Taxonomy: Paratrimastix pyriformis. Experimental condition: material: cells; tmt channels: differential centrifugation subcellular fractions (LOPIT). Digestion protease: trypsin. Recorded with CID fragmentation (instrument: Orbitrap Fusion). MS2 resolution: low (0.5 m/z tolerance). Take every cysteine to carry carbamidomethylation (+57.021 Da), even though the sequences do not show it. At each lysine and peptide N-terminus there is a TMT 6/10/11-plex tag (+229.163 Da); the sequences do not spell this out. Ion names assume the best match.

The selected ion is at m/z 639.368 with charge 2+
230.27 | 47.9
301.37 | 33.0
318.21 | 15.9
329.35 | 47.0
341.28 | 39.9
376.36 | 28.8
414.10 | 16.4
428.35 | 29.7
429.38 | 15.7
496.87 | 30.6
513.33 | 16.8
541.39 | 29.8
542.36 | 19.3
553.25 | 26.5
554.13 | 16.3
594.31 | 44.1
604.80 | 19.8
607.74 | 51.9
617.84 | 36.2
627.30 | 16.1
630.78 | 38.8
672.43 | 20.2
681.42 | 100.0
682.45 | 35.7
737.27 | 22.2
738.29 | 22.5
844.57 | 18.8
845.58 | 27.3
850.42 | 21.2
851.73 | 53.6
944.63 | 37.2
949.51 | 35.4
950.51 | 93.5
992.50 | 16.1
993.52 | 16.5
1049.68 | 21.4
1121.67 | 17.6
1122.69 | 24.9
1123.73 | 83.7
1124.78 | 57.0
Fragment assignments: 737.27 y6; 850.42 y7; 949.51 y8; 329.35 b1; 428.35 b2; 541.39 b3; 672.43 b4; 844.57 b6; 318.21 y2-NH3; 301.37 a1; 513.33 a3; 630.78 precursor-H2O^2
Best hit: VVLMTAVCR
P(correct): 0.99
Other contenders: none in contention
PTMs: only the fixed ones | Monoisotopic mass: 1276.7198 Da | Cleavages seen: 5 of 8 | Measured neutral mass: 1276.721 Da